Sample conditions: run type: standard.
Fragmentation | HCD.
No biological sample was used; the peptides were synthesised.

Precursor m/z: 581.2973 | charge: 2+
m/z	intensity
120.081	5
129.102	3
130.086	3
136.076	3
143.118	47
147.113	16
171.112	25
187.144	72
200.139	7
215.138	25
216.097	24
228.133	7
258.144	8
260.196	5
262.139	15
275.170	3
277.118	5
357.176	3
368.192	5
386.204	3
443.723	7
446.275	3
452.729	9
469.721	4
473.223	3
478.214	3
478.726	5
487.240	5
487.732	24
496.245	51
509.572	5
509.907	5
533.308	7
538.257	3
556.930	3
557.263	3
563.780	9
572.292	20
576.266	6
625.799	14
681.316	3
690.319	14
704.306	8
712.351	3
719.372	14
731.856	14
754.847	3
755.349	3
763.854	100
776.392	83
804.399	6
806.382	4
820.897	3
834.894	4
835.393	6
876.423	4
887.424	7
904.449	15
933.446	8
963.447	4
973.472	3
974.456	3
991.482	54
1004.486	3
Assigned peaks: 147.113 (y1), 260.196 (y2), 446.275 (y3), 533.308 (y4), 719.372 (y6), 776.392 (y7), 904.449 (y8), 452.729 (y8^2), 991.482 (y9), 496.245 (y9^2), 171.112 (b2), 258.144 (b3), 386.204 (b4), 129.102 (y1-18), 130.086 (y1-17), 887.424 (y8-17), 443.723 (y8-18^2), 973.472 (y9-18), 974.456 (y9-17), 487.240 (y9-18^2), 487.732 (y9-17^2), 368.192 (b4-18), 143.118 (a2), 572.292 (precursor-18^2), 216.097 (internal SQ)
Peptide candidates: {"GISQGGESWIK": "99%"}
Elemental formula: C51H80N14O17
Theoretical neutral mass: 1160.5826 Da
Neutral mass: 1160.580 Da
Residues whose order the peaks leave open: G1-I2, G6-E7